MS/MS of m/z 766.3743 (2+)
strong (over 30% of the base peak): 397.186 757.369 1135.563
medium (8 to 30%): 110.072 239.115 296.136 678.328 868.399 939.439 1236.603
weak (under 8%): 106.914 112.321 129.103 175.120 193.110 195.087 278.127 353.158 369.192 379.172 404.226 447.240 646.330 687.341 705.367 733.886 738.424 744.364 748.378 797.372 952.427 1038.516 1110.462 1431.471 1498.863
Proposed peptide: TGHTPVAAMFDQTR
Reliability: 0.99
Molecular formula: C65H102N20O21S; Precursor error: +6.0 ppm; Explained intensity: 85%; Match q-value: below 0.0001; Taxon: Acididesulfobacillus acetoxydans; Neutral mass: 1530.734 Da; Order not fixed by the main ion series: T1-G2, M9-D11, Q12-T13
Peak assignments:
110.072,imm(H)
175.120,y1
195.087,int GH
239.115,int HT
278.127,b3-H2O
296.136,b3
369.192,a4
379.172,b4-H2O
397.186,b4
404.226,y3
646.330,b7-H2O
678.328,y12-H2O 2+
687.341,y12 2+
757.369,p-H2O 2+
797.372,y6
868.399,y7
939.439,y8
1038.516,y9
1135.563,y10
1236.603,y11

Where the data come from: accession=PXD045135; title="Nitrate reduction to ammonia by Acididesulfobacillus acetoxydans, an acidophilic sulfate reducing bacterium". Source organism: Acididesulfobacillus acetoxydans. Recorded for this sample: strain: DSM 29876; material: cells; medium: anoxic basal medium with glycerol and yeast extract; time: mid-exponential phase; treatment: nitrate as electron acceptor (20 mM nitrate). Protein digestion was performed with trypsin. Instrument and fragmentation method: Orbitrap Exploris 480, HCD.